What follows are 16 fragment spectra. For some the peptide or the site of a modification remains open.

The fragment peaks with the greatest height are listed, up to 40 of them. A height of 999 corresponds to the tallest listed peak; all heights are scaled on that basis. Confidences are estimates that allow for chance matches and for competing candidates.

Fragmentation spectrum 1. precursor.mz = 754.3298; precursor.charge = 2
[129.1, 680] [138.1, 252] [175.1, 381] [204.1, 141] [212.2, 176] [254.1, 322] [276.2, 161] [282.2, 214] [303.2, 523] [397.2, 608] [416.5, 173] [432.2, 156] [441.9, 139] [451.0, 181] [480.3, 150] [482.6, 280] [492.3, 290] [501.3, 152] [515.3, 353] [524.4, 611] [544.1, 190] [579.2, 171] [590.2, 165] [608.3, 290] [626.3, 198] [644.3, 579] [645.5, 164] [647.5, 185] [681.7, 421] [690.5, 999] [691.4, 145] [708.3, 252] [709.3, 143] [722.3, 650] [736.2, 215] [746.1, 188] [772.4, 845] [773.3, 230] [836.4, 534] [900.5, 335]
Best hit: (pyro)-QGIDM(ox)KQEM(ox)EQR
How sure: 0.99
Mods: cyclisation to pyroglutamate on the N-terminus, oxidation on M5 and oxidation on M9
Calculated monoisotopic mass: 1506.6443 Da
Precursor error: +0.5 ppm
Fragment annotation:
[129.1, 680](unknown) [138.1, 252](unknown) [175.1, 381](y1) [204.1, 141](unknown) [212.2, 176](unknown) [254.1, 322](a3) [276.2, 161](unknown) [282.2, 214](b3) [303.2, 523](y2) [397.2, 608](b4) [416.5, 173](unknown) [432.2, 156](y3) [441.9, 139](unknown) [451.0, 181](unknown) [480.3, 150](unknown) [482.6, 280](unknown) [492.3, 290](unknown) [501.3, 152](unknown) [515.3, 353](unknown) [524.4, 611](unknown) [544.1, 190](b5) [579.2, 171](y4) [590.2, 165](unknown) [608.3, 290](unknown) [626.3, 198](unknown) [644.3, 579](unknown) [645.5, 164](unknown) [647.5, 185](unknown) [681.7, 421](unknown) [690.5, 999](unknown) [691.4, 145](unknown) [708.3, 252](y5) [709.3, 143](y5+i) [722.3, 650](unknown) [736.2, 215](unknown) [746.1, 188](unknown) [772.4, 845](unknown) [773.3, 230](unknown) [836.4, 534](y6) [900.5, 335](unknown)

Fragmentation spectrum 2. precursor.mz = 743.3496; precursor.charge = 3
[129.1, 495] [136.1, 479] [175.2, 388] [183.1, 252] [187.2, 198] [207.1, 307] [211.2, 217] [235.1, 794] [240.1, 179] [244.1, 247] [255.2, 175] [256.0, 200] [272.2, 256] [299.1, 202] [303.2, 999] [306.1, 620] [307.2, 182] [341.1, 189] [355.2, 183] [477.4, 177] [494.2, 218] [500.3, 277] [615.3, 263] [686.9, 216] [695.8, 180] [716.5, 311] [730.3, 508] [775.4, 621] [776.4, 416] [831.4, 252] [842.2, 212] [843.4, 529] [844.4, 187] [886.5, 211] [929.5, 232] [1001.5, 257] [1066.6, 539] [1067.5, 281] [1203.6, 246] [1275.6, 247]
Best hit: SSPSTGS(ph)LDSGNESK(ac)EK(ac)LLK
How sure: 0.40
Other contenders: SSPS(ph)TGSLDSGNESK(ac)EK(ac)LLK, probability 0.20; SSPST(ph)GSLDSGNESK(ac)EK(ac)LLK, probability 0.15; SSPSTGSLDS(ph)GNESK(ac)EK(ac)LLK, probability 0.10
Positional isomers that this scan does not fully resolve.
Fragment annotation (first sequence):
[129.1, 495](y1-H2O) [136.1, 479](unknown) [175.2, 388](b2) [183.1, 252](unknown) [187.2, 198](y3^2) [207.1, 307](unknown) [211.2, 217](unknown) [235.1, 794](unknown) [240.1, 179](unknown) [244.1, 247](a3) [255.2, 175](unknown) [256.0, 200](unknown) [272.2, 256](b3) [299.1, 202](unknown) [303.2, 999](unknown) [306.1, 620](unknown) [307.2, 182](unknown) [341.1, 189](b4-H2O) [355.2, 183](y3-H2O) [477.4, 177](unknown) [494.2, 218](unknown) [500.3, 277](b10^2) [615.3, 263](y10^2) [686.9, 216](unknown) [695.8, 180](unknown) [716.5, 311](y12^2) [730.3, 508](b15-H3PO4^2) [775.4, 621](unknown) [776.4, 416](unknown) [831.4, 252](unknown) [842.2, 212](unknown) [843.4, 529](b16^2) [844.4, 187](unknown) [886.5, 211](y16-H3PO4^2) [929.5, 232](y7) [1001.5, 257](unknown) [1066.6, 539](unknown) [1067.5, 281](unknown) [1203.6, 246](unknown) [1275.6, 247](unknown)

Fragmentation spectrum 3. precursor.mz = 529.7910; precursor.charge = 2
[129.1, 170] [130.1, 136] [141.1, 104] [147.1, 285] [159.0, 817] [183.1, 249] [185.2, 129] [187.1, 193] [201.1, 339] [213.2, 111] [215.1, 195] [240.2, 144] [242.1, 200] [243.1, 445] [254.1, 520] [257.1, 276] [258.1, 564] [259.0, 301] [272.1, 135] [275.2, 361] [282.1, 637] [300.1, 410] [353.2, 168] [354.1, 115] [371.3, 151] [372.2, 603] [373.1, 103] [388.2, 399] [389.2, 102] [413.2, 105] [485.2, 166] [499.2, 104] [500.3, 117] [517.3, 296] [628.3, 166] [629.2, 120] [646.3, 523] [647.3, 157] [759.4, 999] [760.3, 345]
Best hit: (ac)-ASVLEELQK
How sure: 0.99
Mods: acetylation on the N-terminus
Calculated monoisotopic mass: 1057.5655 Da
Precursor error: +1.8 ppm
Fragment annotation:
[129.1, 170](unknown) [130.1, 136](unknown) [141.1, 104](unknown) [147.1, 285](y1) [159.0, 817](unknown) [183.1, 249](b2-H2O) [185.2, 129](unknown) [187.1, 193](unknown) [201.1, 339](b2) [213.2, 111](unknown) [215.1, 195](unknown) [240.2, 144](unknown) [242.1, 200](unknown) [243.1, 445](unknown) [254.1, 520](unknown) [257.1, 276](y2-H2O) [258.1, 564](y2-NH3) [259.0, 301](unknown) [272.1, 135](a3) [275.2, 361](y2) [282.1, 637](b3-H2O) [300.1, 410](b3) [353.2, 168](unknown) [354.1, 115](unknown) [371.3, 151](y3-NH3 or y6-H2O^2) [372.2, 603](unknown) [373.1, 103](unknown) [388.2, 399](y3) [389.2, 102](y3+i) [413.2, 105](b4) [485.2, 166](unknown) [499.2, 104](y4-H2O) [500.3, 117](y4-NH3) [517.3, 296](y4) [628.3, 166](y5-H2O) [629.2, 120](unknown) [646.3, 523](y5) [647.3, 157](y5+i) [759.4, 999](y6) [760.3, 345](y6+i)

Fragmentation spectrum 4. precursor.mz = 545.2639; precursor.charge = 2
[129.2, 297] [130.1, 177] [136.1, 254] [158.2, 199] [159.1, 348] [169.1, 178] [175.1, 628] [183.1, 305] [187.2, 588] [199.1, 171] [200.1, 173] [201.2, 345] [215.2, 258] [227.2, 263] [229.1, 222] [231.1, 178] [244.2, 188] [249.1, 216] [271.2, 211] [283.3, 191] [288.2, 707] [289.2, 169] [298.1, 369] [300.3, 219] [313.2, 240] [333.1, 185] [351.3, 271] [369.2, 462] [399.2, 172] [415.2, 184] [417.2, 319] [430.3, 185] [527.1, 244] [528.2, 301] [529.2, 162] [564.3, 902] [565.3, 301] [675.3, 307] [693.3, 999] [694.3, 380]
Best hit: (-nh3)-QADVEFELR
How sure: 0.99
Mods: ammonia loss on the N-terminus
Calculated monoisotopic mass: 1088.5138 Da
Precursor error: -0.5 ppm
Fragment annotation:
[129.2, 297](unknown) [130.1, 177](unknown) [136.1, 254](unknown) [158.2, 199](unknown) [159.1, 348](unknown) [169.1, 178](unknown) [175.1, 628](y1) [183.1, 305](b2) [187.2, 588](unknown) [199.1, 171](unknown) [200.1, 173](unknown) [201.2, 345](unknown) [215.2, 258](unknown) [227.2, 263](unknown) [229.1, 222](unknown) [231.1, 178](unknown) [244.2, 188](unknown) [249.1, 216](unknown) [271.2, 211](y2-NH3) [283.3, 191](unknown) [288.2, 707](y2) [289.2, 169](unknown) [298.1, 369](b3) [300.3, 219](unknown) [313.2, 240](unknown) [333.1, 185](unknown) [351.3, 271](unknown) [369.2, 462](unknown) [399.2, 172](y3-H2O) [415.2, 184](unknown) [417.2, 319](y3) [430.3, 185](unknown) [527.1, 244](unknown) [528.2, 301](unknown) [529.2, 162](unknown) [564.3, 902](y4) [565.3, 301](y4+i) [675.3, 307](unknown) [693.3, 999](y5) [694.3, 380](y5+i)

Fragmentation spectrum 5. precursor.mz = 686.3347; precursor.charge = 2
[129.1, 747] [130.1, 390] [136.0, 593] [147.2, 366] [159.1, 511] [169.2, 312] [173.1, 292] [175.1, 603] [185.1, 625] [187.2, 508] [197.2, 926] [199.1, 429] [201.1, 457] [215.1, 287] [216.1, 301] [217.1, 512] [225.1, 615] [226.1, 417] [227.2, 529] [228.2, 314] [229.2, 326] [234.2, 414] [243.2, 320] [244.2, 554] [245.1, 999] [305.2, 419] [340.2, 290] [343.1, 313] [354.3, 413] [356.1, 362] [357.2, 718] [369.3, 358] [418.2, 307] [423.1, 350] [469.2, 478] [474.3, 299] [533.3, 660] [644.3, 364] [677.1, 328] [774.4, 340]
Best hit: (-nh3)-QLEDELQDLASK
How sure: 0.99
Mods: ammonia loss on the N-terminus
Calculated monoisotopic mass: 1370.6565 Da
Precursor error: -1.2 ppm
Fragment annotation:
[129.1, 747](y1-H2O) [130.1, 390](unknown) [136.0, 593](unknown) [147.2, 366](y1) [159.1, 511](unknown) [169.2, 312](unknown) [173.1, 292](unknown) [175.1, 603](unknown) [185.1, 625](unknown) [187.2, 508](unknown) [197.2, 926](a2) [199.1, 429](unknown) [201.1, 457](unknown) [215.1, 287](unknown) [216.1, 301](unknown) [217.1, 512](unknown) [225.1, 615](b2) [226.1, 417](unknown) [227.2, 529](unknown) [228.2, 314](unknown) [229.2, 326](unknown) [234.2, 414](y2) [243.2, 320](unknown) [244.2, 554](unknown) [245.1, 999](unknown) [305.2, 419](y3) [340.2, 290](unknown) [343.1, 313](unknown) [354.3, 413](b3) [356.1, 362](unknown) [357.2, 718](unknown) [369.3, 358](unknown) [418.2, 307](y4) [423.1, 350](unknown) [469.2, 478](b4) [474.3, 299](unknown) [533.3, 660](y5) [644.3, 364](unknown) [677.1, 328](unknown) [774.4, 340](y7)

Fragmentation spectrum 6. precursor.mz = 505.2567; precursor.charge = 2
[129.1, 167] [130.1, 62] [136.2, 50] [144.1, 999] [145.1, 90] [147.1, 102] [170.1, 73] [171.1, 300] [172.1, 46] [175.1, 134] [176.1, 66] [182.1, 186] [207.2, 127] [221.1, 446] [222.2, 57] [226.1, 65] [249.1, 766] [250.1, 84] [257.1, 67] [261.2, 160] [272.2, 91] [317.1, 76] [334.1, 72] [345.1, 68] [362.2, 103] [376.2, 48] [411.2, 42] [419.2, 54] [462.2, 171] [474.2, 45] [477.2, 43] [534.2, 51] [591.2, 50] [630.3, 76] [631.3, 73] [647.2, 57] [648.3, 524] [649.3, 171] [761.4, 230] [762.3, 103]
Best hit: (-nh3)-QHLGESTVR
How sure: 0.99
Mods: ammonia loss on the N-terminus
Calculated monoisotopic mass: 1008.4989 Da
Precursor error: -0.0 ppm
Fragment annotation:
[129.1, 167](unknown) [130.1, 62](unknown) [136.2, 50](unknown) [144.1, 999](unknown) [145.1, 90](unknown) [147.1, 102](unknown) [170.1, 73](unknown) [171.1, 300](unknown) [172.1, 46](unknown) [175.1, 134](y1) [176.1, 66](unknown) [182.1, 186](unknown) [207.2, 127](unknown) [221.1, 446](a2) [222.2, 57](unknown) [226.1, 65](unknown) [249.1, 766](b2) [250.1, 84](unknown) [257.1, 67](y2-NH3) [261.2, 160](unknown) [272.2, 91](unknown) [317.1, 76](unknown) [334.1, 72](a3) [345.1, 68](b3-NH3) [362.2, 103](b3) [376.2, 48](unknown) [411.2, 42](unknown) [419.2, 54](b4) [462.2, 171](y4) [474.2, 45](unknown) [477.2, 43](unknown) [534.2, 51](unknown) [591.2, 50](y5) [630.3, 76](y6-H2O) [631.3, 73](unknown) [647.2, 57](unknown) [648.3, 524](y6) [649.3, 171](y6+i) [761.4, 230](y7) [762.3, 103](y7+i)

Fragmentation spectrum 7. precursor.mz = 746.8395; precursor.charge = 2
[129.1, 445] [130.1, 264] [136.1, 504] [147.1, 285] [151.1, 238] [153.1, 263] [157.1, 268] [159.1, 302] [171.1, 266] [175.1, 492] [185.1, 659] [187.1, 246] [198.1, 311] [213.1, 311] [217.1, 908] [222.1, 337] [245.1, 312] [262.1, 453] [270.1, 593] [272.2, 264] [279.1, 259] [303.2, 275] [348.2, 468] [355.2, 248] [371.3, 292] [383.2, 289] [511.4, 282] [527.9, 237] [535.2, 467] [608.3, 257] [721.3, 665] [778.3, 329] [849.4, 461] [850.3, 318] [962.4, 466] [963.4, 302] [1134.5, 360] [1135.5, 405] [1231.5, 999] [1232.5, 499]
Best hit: M(ox)NPGDLQWMTAGR
How sure: 0.99
Mods: oxidation on M1
Calculated monoisotopic mass: 1491.6599 Da
Precursor error: +3.1 ppm
Fragment annotation:
[129.1, 445](unknown) [130.1, 264](unknown) [136.1, 504](unknown) [147.1, 285](unknown) [151.1, 238](unknown) [153.1, 263](unknown) [157.1, 268](y1-H2O) [159.1, 302](immonium W) [171.1, 266](unknown) [175.1, 492](y1) [185.1, 659](unknown) [187.1, 246](unknown) [198.1, 311](unknown) [213.1, 311](unknown) [217.1, 908](unknown) [222.1, 337](unknown) [245.1, 312](b2-NH3) [262.1, 453](b2) [270.1, 593](unknown) [272.2, 264](unknown) [279.1, 259](unknown) [303.2, 275](y3) [348.2, 468](unknown) [355.2, 248](unknown) [371.3, 292](unknown) [383.2, 289](unknown) [511.4, 282](unknown) [527.9, 237](unknown) [535.2, 467](y5) [608.3, 257](unknown) [721.3, 665](y6) [778.3, 329](unknown) [849.4, 461](y7) [850.3, 318](y7+i) [962.4, 466](y8) [963.4, 302](y8+i) [1134.5, 360](y10) [1135.5, 405](unknown) [1231.5, 999](y11) [1232.5, 499](y11+i)

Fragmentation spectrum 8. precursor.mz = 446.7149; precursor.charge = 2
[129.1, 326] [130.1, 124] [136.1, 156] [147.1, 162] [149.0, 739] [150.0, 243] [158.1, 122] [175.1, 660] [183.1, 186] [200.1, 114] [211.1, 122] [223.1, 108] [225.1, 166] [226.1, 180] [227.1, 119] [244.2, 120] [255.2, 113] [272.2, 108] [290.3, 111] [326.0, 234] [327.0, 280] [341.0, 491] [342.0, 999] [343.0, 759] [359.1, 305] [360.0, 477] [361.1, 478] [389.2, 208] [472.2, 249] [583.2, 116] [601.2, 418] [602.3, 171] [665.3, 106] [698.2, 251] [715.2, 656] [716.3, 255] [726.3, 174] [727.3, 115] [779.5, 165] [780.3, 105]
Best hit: no reliable match

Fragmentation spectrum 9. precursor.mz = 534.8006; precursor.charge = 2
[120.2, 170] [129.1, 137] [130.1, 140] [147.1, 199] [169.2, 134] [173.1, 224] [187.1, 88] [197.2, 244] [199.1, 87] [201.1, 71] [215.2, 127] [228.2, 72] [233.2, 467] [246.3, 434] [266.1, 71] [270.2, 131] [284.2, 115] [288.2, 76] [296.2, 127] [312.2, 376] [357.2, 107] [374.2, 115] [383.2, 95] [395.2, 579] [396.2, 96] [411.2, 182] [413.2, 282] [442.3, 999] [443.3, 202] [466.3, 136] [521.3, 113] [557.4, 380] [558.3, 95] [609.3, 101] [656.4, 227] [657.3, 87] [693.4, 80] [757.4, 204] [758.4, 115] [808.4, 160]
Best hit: (-nh3)-QSLTVDPVVK
How sure: 0.99
Mods: ammonia loss on the N-terminus
Calculated monoisotopic mass: 1067.5863 Da
Precursor error: +0.3 ppm
Fragment annotation:
[120.2, 170](unknown) [129.1, 137](y1-H2O) [130.1, 140](y1-NH3) [147.1, 199](y1) [169.2, 134](unknown) [173.1, 224](unknown) [187.1, 88](unknown) [197.2, 244](unknown) [199.1, 87](b2) [201.1, 71](unknown) [215.2, 127](unknown) [228.2, 72](y2-H2O) [233.2, 467](unknown) [246.3, 434](y2) [266.1, 71](unknown) [270.2, 131](unknown) [284.2, 115](a3) [288.2, 76](unknown) [296.2, 127](unknown) [312.2, 376](b3) [357.2, 107](unknown) [374.2, 115](unknown) [383.2, 95](unknown) [395.2, 579](b4-H2O) [396.2, 96](unknown) [411.2, 182](unknown) [413.2, 282](b4) [442.3, 999](y4) [443.3, 202](y4+i) [466.3, 136](unknown) [521.3, 113](unknown) [557.4, 380](y5) [558.3, 95](y5+i) [609.3, 101](b6-H2O) [656.4, 227](y6) [657.3, 87](y6+i) [693.4, 80](unknown) [757.4, 204](y7) [758.4, 115](y7+i) [808.4, 160](unknown)

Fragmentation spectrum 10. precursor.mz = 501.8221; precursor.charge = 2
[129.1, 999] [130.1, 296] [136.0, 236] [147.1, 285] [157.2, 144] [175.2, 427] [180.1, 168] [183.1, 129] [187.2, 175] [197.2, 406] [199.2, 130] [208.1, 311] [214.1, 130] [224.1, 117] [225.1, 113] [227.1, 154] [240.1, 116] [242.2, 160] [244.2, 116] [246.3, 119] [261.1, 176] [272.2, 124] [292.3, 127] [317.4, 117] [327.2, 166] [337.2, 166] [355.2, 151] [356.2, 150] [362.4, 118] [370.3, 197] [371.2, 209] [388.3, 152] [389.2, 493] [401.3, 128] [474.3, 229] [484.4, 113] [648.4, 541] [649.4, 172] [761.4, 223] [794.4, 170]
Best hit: KILPYQLK
How sure: 0.90
Mods: none
Calculated monoisotopic mass: 1001.6274 Da
Precursor error: +2.3 ppm
Fragment annotation:
[129.1, 999](y1-H2O) [130.1, 296](unknown) [136.0, 236](immonium Y) [147.1, 285](y1) [157.2, 144](unknown) [175.2, 427](unknown) [180.1, 168](unknown) [183.1, 129](unknown) [187.2, 175](unknown) [197.2, 406](unknown) [199.2, 130](unknown) [208.1, 311](unknown) [214.1, 130](a2) [224.1, 117](b2-H2O) [225.1, 113](unknown) [227.1, 154](unknown) [240.1, 116](unknown) [242.2, 160](b2) [244.2, 116](unknown) [246.3, 119](unknown) [261.1, 176](unknown) [272.2, 124](unknown) [292.3, 127](unknown) [317.4, 117](unknown) [327.2, 166](a3) [337.2, 166](b3-H2O) [355.2, 151](b3) [356.2, 150](unknown) [362.4, 118](unknown) [370.3, 197](y3-H2O) [371.2, 209](y3-NH3) [388.3, 152](y3) [389.2, 493](unknown) [401.3, 128](unknown) [474.3, 229](unknown) [484.4, 113](unknown) [648.4, 541](y5) [649.4, 172](y5+i) [761.4, 223](y6) [794.4, 170](unknown)

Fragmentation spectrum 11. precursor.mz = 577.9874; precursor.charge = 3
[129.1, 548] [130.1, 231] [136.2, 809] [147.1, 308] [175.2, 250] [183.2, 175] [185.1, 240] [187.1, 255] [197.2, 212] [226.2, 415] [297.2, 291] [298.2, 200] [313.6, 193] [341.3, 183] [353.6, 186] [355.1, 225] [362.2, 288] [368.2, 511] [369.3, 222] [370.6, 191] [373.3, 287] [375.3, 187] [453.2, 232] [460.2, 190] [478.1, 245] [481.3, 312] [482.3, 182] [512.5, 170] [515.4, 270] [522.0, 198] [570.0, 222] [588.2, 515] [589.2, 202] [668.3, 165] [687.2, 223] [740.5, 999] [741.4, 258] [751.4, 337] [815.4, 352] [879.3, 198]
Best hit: KPM(ox)TNYQIPQAALLK
How sure: 0.99
Mods: oxidation on M3
Calculated monoisotopic mass: 1730.9389 Da
Precursor error: +0.8 ppm
Fragment annotation:
[129.1, 548](y1-H2O) [130.1, 231](unknown) [136.2, 809](immonium Y) [147.1, 308](y1) [175.2, 250](unknown) [183.2, 175](unknown) [185.1, 240](unknown) [187.1, 255](b3^2 or y3^2) [197.2, 212](unknown) [226.2, 415](b2) [297.2, 291](unknown) [298.2, 200](unknown) [313.6, 193](unknown) [341.3, 183](unknown) [353.6, 186](unknown) [355.1, 225](unknown) [362.2, 288](unknown) [368.2, 511](unknown) [369.3, 222](unknown) [370.6, 191](unknown) [373.3, 287](y3) [375.3, 187](unknown) [453.2, 232](unknown) [460.2, 190](unknown) [478.1, 245](unknown) [481.3, 312](unknown) [482.3, 182](unknown) [512.5, 170](unknown) [515.4, 270](y5) [522.0, 198](unknown) [570.0, 222](unknown) [588.2, 515](b5) [589.2, 202](b5+i) [668.3, 165](unknown) [687.2, 223](unknown) [740.5, 999](y7) [741.4, 258](y7+i) [751.4, 337](b6) [815.4, 352](unknown) [879.3, 198](b7)

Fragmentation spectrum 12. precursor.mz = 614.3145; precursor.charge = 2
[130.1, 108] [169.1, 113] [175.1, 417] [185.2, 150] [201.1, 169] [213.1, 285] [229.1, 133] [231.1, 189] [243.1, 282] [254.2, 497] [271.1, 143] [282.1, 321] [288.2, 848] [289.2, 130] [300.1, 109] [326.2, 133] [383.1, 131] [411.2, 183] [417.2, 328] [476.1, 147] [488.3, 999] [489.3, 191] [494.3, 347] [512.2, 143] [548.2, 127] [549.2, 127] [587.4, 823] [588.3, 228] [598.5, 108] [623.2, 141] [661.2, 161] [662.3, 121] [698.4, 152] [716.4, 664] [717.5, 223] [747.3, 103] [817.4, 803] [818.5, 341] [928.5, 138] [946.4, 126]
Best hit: (-nh3)-QGLETEVAELR
How sure: 0.99
Mods: ammonia loss on the N-terminus
Calculated monoisotopic mass: 1226.6143 Da
Precursor error: +0.1 ppm
Fragment annotation:
[130.1, 108](unknown) [169.1, 113](b2) [175.1, 417](y1) [185.2, 150](unknown) [201.1, 169](unknown) [213.1, 285](unknown) [229.1, 133](unknown) [231.1, 189](unknown) [243.1, 282](unknown) [254.2, 497](a3) [271.1, 143](y2-NH3) [282.1, 321](b3) [288.2, 848](y2) [289.2, 130](unknown) [300.1, 109](unknown) [326.2, 133](unknown) [383.1, 131](a4) [411.2, 183](b4) [417.2, 328](y3) [476.1, 147](unknown) [488.3, 999](y4) [489.3, 191](y4+i) [494.3, 347](b5-H2O) [512.2, 143](b5) [548.2, 127](unknown) [549.2, 127](unknown) [587.4, 823](y5) [588.3, 228](y5+i) [598.5, 108](unknown) [623.2, 141](b6-H2O) [661.2, 161](unknown) [662.3, 121](unknown) [698.4, 152](y6-H2O) [716.4, 664](y6) [717.5, 223](y6+i) [747.3, 103](unknown) [817.4, 803](y7) [818.5, 341](y7+i) [928.5, 138](y8-H2O) [946.4, 126](y8)

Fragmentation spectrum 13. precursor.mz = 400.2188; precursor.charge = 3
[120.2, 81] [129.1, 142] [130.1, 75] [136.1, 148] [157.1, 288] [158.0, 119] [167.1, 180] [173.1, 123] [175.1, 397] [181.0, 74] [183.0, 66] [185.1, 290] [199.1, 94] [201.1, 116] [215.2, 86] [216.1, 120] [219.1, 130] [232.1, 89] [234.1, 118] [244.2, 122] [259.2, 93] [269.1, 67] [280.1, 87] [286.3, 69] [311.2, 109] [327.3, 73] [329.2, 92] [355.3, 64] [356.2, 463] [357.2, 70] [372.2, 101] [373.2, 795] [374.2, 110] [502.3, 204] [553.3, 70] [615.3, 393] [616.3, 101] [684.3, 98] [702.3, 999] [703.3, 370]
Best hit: (ac)-KPQTSLETPR
How sure: 0.75
Other contenders: K(ac)PQTSLETPR, probability 0.20
Positional isomers that this scan does not fully resolve.
Fragment annotation (first sequence):
[120.2, 81](unknown) [129.1, 142](unknown) [130.1, 75](unknown) [136.1, 148](unknown) [157.1, 288](y1-H2O) [158.0, 119](unknown) [167.1, 180](unknown) [173.1, 123](unknown) [175.1, 397](y1) [181.0, 74](unknown) [183.0, 66](unknown) [185.1, 290](unknown) [199.1, 94](b3^2) [201.1, 116](unknown) [215.2, 86](unknown) [216.1, 120](unknown) [219.1, 130](unknown) [232.1, 89](unknown) [234.1, 118](unknown) [244.2, 122](unknown) [259.2, 93](unknown) [269.1, 67](unknown) [280.1, 87](unknown) [286.3, 69](unknown) [311.2, 109](unknown) [327.3, 73](unknown) [329.2, 92](unknown) [355.3, 64](y3-H2O) [356.2, 463](unknown) [357.2, 70](unknown) [372.2, 101](unknown) [373.2, 795](y3) [374.2, 110](y3+i) [502.3, 204](y4) [553.3, 70](unknown) [615.3, 393](y5) [616.3, 101](y5+i) [684.3, 98](y6-H2O) [702.3, 999](y6) [703.3, 370](y6+i)

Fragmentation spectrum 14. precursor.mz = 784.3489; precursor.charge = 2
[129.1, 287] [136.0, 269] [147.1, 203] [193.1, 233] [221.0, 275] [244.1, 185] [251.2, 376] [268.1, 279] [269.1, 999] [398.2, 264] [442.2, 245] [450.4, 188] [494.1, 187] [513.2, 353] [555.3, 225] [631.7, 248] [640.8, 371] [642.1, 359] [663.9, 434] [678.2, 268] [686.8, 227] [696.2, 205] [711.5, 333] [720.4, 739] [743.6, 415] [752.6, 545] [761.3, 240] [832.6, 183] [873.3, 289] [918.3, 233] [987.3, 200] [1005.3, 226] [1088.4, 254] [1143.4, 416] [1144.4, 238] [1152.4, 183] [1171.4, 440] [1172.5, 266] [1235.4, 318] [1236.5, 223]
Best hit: QRIDEFESM(ox)M(ox)HL
How sure: 0.99
Mods: oxidation on M9 and oxidation on M10
Calculated monoisotopic mass: 1566.6807 Da
Precursor error: +1.6 ppm
Fragment annotation:
[129.1, 287](unknown) [136.0, 269](unknown) [147.1, 203](unknown) [193.1, 233](unknown) [221.0, 275](unknown) [244.1, 185](unknown) [251.2, 376](y2-H2O) [268.1, 279](b2-NH3) [269.1, 999](y2) [398.2, 264](b3) [442.2, 245](unknown) [450.4, 188](unknown) [494.1, 187](unknown) [513.2, 353](b4) [555.3, 225](unknown) [631.7, 248](unknown) [640.8, 371](unknown) [642.1, 359](b5 or y10^2) [663.9, 434](unknown) [678.2, 268](unknown) [686.8, 227](unknown) [696.2, 205](unknown) [711.5, 333](unknown) [720.4, 739](y11^2) [743.6, 415](unknown) [752.6, 545](unknown) [761.3, 240](y6-H2O or a6) [832.6, 183](unknown) [873.3, 289](unknown) [918.3, 233](b7) [987.3, 200](b8-H2O) [1005.3, 226](b8) [1088.4, 254](unknown) [1143.4, 416](unknown) [1144.4, 238](unknown) [1152.4, 183](b9) [1171.4, 440](unknown) [1172.5, 266](unknown) [1235.4, 318](unknown) [1236.5, 223](unknown)

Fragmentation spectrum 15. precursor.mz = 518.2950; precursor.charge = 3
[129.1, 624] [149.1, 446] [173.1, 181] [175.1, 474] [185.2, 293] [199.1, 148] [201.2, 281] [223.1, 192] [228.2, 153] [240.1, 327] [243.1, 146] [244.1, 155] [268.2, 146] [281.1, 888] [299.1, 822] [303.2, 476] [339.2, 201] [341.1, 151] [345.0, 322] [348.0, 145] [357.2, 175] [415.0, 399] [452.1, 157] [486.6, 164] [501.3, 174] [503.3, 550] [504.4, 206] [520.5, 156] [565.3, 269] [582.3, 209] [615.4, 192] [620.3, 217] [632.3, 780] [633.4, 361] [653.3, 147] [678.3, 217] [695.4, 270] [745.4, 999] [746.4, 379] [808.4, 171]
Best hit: (-nh3)-QKVENLLLEAEKR
How sure: 0.99
Mods: ammonia loss on the N-terminus
Calculated monoisotopic mass: 1551.8621 Da
Precursor error: +0.7 ppm
Fragment annotation:
[129.1, 624](unknown) [149.1, 446](unknown) [173.1, 181](unknown) [175.1, 474](y1) [185.2, 293](unknown) [199.1, 148](unknown) [201.2, 281](unknown) [223.1, 192](b2-NH3) [228.2, 153](unknown) [240.1, 327](b2) [243.1, 146](unknown) [244.1, 155](unknown) [268.2, 146](unknown) [281.1, 888](unknown) [299.1, 822](unknown) [303.2, 476](y2) [339.2, 201](b3) [341.1, 151](unknown) [345.0, 322](unknown) [348.0, 145](b6^2) [357.2, 175](unknown) [415.0, 399](unknown) [452.1, 157](unknown) [486.6, 164](y8^2) [501.3, 174](unknown) [503.3, 550](y4) [504.4, 206](y4+i) [520.5, 156](unknown) [565.3, 269](b5-NH3) [582.3, 209](b5) [615.4, 192](y5-NH3) [620.3, 217](unknown) [632.3, 780](y5) [633.4, 361](y5+i) [653.3, 147](unknown) [678.3, 217](unknown) [695.4, 270](b6) [745.4, 999](y6) [746.4, 379](y6+i) [808.4, 171](b7)

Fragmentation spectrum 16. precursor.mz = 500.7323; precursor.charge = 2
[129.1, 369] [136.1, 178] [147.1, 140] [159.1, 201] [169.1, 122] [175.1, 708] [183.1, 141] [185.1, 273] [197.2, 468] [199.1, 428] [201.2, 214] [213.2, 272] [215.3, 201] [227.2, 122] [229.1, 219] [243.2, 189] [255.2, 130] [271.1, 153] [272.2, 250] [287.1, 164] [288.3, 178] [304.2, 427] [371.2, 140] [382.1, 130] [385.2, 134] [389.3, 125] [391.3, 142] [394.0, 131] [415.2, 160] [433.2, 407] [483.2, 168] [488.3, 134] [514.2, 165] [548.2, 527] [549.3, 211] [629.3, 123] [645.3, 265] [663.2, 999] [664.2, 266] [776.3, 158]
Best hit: (pyro)-QLLDDEER
How sure: 0.99
Mods: cyclisation to pyroglutamate on the N-terminus
Calculated monoisotopic mass: 999.4509 Da
Precursor error: -0.9 ppm
Fragment annotation:
[129.1, 369](unknown) [136.1, 178](unknown) [147.1, 140](unknown) [159.1, 201](unknown) [169.1, 122](unknown) [175.1, 708](y1) [183.1, 141](unknown) [185.1, 273](unknown) [197.2, 468](a2) [199.1, 428](unknown) [201.2, 214](unknown) [213.2, 272](unknown) [215.3, 201](unknown) [227.2, 122](unknown) [229.1, 219](unknown) [243.2, 189](unknown) [255.2, 130](unknown) [271.1, 153](unknown) [272.2, 250](unknown) [287.1, 164](y2-NH3) [288.3, 178](unknown) [304.2, 427](y2) [371.2, 140](unknown) [382.1, 130](unknown) [385.2, 134](unknown) [389.3, 125](unknown) [391.3, 142](unknown) [394.0, 131](unknown) [415.2, 160](y3-H2O) [433.2, 407](y3) [483.2, 168](unknown) [488.3, 134](unknown) [514.2, 165](unknown) [548.2, 527](y4) [549.3, 211](y4+i) [629.3, 123](unknown) [645.3, 265](y5-H2O) [663.2, 999](y5) [664.2, 266](y5+i) [776.3, 158](y6)

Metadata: The sample is from Mus musculus. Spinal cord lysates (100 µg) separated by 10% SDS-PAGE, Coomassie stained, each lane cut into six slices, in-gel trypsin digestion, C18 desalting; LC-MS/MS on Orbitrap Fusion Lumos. Acquired on Orbitrap Fusion Lumos. Fragments were measured at unit resolution, so match them within 0.5 m/z.